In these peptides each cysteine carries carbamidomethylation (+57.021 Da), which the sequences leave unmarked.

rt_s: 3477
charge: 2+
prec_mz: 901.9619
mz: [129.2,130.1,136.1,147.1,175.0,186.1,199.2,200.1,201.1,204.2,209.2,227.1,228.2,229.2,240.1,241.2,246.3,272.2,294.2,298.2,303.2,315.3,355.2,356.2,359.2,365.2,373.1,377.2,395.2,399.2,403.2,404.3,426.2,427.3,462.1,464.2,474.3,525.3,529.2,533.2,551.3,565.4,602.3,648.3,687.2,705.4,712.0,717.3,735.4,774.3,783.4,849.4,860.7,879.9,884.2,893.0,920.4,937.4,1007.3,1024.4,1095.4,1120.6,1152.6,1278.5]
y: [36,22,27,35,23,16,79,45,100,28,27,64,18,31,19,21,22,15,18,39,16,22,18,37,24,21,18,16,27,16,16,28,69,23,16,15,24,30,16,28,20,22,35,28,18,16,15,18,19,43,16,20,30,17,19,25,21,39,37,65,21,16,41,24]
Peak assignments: y1-H2O+ = 129.2 | y1+ = 147.1 | y2-H2O+ = 186.1 | a2+ = 199.2 | y2+ = 204.2 | b2-H2O+ = 209.2 | b2+ = 227.1 | b3+ = 298.2 | y3+ = 303.2 | y4+ = 404.3 | b4+ = 426.2 | b4+ 13C = 427.3 | b5+ = 525.3 | y5+ = 533.2 | y6+ = 648.3 | y7-H2O+ = 717.3 | y7+ = 735.4 | y8+ = 849.4 | p-H2O++ = 893.0 | y9+ = 920.4 | y10+ = 1007.3 | y11+ = 1120.6 | y13+ = 1278.5
Leading candidate: [+42.0106]-AIAQVGTISANSDETVGK
Probability: 0.90
Molecular formula: C75H127N21O30; Theoretical neutral mass: 1801.9058 Da; Backbone bonds with an ion: 15 of 17; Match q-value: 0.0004; Residues whose order the peaks leave open: A1-I2, G6-T7

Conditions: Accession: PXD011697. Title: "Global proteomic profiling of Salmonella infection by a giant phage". The origin of the sample is Salmonella phage SPN3US. Conditions of this sample: material: cells; medium: M9CA medium with glucose. The protease used was trypsin. Instrument: Orbitrap Fusion Lumos. MS2 resolution: low (0.5 m/z tolerance).